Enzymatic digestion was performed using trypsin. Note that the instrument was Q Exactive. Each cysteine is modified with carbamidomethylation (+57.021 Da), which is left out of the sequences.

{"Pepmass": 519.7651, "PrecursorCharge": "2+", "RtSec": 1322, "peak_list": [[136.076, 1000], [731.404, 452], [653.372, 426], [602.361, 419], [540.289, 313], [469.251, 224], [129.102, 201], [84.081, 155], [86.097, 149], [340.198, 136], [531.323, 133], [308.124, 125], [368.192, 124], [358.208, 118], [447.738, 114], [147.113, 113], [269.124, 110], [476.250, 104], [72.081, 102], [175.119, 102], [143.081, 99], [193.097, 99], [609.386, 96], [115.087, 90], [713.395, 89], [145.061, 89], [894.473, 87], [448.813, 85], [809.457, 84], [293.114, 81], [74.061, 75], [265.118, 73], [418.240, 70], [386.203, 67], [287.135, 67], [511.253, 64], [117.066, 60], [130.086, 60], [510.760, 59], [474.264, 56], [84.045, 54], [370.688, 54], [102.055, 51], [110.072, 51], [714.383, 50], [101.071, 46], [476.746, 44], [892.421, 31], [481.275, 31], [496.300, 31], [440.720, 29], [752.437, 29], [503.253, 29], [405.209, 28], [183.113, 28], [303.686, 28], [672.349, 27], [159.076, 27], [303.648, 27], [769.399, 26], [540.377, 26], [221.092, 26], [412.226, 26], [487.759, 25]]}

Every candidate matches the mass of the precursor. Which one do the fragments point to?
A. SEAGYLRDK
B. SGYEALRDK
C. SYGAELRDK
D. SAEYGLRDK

B, which is SGYEALRDK. Ion types: b and y; matched: 5 for A, 11 for B, 7 for C and 6 for D.

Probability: 0.99
Annotation: immonium E-H2O 84.045; immonium K-NH3 84.081; immonium L/I 86.097; immonium E 102.055; a2 117.066; y1-H2O 129.102; y1-NH3 130.086; immonium Y 136.076; b2 145.061; y1 147.113; internal-GY-CO 193.097; internal-GY 221.092; internal-YE-CO 265.118; internal-YE 293.114; b3 308.124; y3 418.240; y7++ 447.738; y8++ 476.250; prec-H2O++ 510.760; prec-NH3++ 511.253; y4 531.323; y5 602.361; y6-H2O 713.395; y6-NH3 714.383; y6 731.404; b8 892.421; y7 894.473